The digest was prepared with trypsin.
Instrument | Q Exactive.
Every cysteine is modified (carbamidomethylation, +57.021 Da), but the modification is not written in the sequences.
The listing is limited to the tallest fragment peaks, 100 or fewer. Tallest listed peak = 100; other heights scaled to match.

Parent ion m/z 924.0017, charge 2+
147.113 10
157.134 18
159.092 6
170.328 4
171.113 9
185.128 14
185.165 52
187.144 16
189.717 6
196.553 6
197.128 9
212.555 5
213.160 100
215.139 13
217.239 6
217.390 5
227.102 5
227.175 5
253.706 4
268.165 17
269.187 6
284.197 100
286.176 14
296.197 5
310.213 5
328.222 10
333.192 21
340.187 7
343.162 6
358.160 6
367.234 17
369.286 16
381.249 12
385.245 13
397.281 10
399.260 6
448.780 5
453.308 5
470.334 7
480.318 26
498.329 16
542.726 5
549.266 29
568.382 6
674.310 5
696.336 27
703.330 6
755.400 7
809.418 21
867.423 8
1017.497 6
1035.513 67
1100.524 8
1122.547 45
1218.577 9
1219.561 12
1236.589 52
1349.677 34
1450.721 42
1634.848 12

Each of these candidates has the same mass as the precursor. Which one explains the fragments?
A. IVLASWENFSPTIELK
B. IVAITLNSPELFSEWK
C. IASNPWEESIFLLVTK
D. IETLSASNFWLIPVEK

B, that is, IVAITLNSPELFSEWK. Counting the matched b and y ions gives 5 for A, 15 for B, 2 for C and 1 for D.

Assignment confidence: 99%
Identified fragments: 147.113 is y1, 157.134 is int(AI-CO), 159.092 is immonium W, 171.113 is int(VA), 185.128 is int(AI), 185.165 is a2, 187.144 is int(IT-CO), 197.128 is int(IT-H2O), 213.160 is b2, 215.139 is int(IT), 227.102 is int(PE), 268.165 is int(AIT-H2O), 284.197 is b3, 286.176 is int(AIT), 310.213 is int(ITL-H2O), 328.222 is int(ITL), 333.192 is y2, 340.187 is int(PEL), 369.286 is a4, 385.245 is int(VAIT), 397.281 is b4, 399.260 is int(AITL), 470.334 is a5, 480.318 is b5-H2O, 498.329 is b5, 549.266 is y4, 696.336 is y5, 703.330 is int(PELFSE), 809.418 is y6, 1017.497 is y8-H2O, 1035.513 is y8, 1122.547 is y9, 1218.577 is y10-H2O, 1219.561 is y10-NH3, 1236.589 is y10, 1349.677 is y11, 1450.721 is y12, 1634.848 is y14